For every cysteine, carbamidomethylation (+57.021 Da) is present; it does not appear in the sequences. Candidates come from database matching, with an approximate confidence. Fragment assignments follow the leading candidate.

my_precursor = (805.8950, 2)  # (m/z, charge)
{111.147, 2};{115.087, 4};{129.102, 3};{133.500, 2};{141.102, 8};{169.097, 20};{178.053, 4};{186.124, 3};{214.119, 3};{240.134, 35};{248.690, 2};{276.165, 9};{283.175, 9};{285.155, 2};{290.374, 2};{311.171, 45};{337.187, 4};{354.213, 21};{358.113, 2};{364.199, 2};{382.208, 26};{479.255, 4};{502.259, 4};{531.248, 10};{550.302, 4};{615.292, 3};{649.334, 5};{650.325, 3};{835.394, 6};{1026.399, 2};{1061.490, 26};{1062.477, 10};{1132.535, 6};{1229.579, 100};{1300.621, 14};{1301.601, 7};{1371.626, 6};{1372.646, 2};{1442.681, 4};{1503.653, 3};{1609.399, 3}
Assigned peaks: 276.165: y2, 502.259: y4, 649.334: y5, 835.394: y7, 1061.490: y9, 531.248: y9++, 1132.535: y10, 1229.579: y11, 615.292: y11++, 1300.621: y12, 1442.681: y14, 169.097: b2, 240.134: b3, 311.171: b4, 382.208: b5, 479.255: b6, 550.302: b7, 364.199: b5-H2O, 141.102: a2, 283.175: a4, 354.213: a5, 214.119: AAA internal, 285.155: AAAA internal, 337.187: APAP internal
Proposed sequence: PAAAAPAPEGEFPETR (almost certain)
Chemical formula: C71H107N19O24; Precursor error: +1.1 ppm; Bonds covered: 10 of 15; Protein: Dihydrolipoamide acetyltransferase component of pyruvate dehydrogenase complex (BATR1942_05070, A0ABM5LW19); Organism: Bacillus atrophaeus

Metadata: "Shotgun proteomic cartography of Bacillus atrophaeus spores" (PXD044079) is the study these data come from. The sample is from Bacillus atrophaeus ATCC 9372. The sample: strain: ATCC 9372; material: spores; extract: SDS-PAGE single band, trypsin digest. The protease here was trypsin. Acquired on Q Exactive HF.